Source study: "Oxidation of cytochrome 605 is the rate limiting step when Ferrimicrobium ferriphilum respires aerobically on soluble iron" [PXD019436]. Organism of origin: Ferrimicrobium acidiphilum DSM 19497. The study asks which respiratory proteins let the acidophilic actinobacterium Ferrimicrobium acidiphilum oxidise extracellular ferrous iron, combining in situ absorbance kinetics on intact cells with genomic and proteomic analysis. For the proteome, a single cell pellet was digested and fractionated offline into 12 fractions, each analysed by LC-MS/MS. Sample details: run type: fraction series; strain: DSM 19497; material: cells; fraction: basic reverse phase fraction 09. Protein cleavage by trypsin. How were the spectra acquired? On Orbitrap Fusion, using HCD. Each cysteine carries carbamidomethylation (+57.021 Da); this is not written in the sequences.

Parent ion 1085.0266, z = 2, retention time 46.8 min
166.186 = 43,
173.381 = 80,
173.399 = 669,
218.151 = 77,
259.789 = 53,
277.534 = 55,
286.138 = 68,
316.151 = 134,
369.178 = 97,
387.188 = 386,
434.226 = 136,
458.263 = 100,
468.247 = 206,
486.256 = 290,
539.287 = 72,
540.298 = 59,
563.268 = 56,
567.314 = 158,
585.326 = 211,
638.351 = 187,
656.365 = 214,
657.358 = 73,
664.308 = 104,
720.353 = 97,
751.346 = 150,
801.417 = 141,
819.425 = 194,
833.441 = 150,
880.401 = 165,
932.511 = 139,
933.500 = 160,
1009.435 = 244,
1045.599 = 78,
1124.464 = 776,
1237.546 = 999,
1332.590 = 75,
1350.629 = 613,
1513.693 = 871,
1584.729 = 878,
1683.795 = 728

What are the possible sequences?
SLDAVVAYLIDEESTESEAK
Chance of being right: 0.99
Not ruled out: none

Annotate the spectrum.
y11 at 1237.546, y14 at 1584.729, y13 at 1513.693, y10 at 1124.464, y15 at 1683.795, y12 at 1350.629, b4 at 387.188, b5 at 486.256, y9 at 1009.435, b7 at 656.365, b6 at 585.326, b5-H2O at 468.247, b8 at 819.425, b7-H2O at 638.351, b6-H2O at 567.314, y7 at 751.346, b8-H2O at 801.417, b9 at 932.511, y4 at 434.226, b3 at 316.151, a5 at 458.263, b4-H2O at 369.178, b10 at 1045.599, y2 at 218.151, int. DAV at 286.138, y5 at 563.268

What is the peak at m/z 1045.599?
That's b10 at m/z 1045.599, in other words the first 10 residues (SLDAVVAYLI), charge 1+.

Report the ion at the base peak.
The identity of the m/z 1237.546 peak is y11: the last 11 residues (IDEESTESEAK), charge 1+.

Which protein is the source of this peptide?
Type I restriction enzyme EcoKI subunit R (FEAC_19760, A0A0D8FT05), residues 783 to 802.

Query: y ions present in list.
y2, y4, y5, y7, y9, y10, y11, y12, y13, y14 and y15.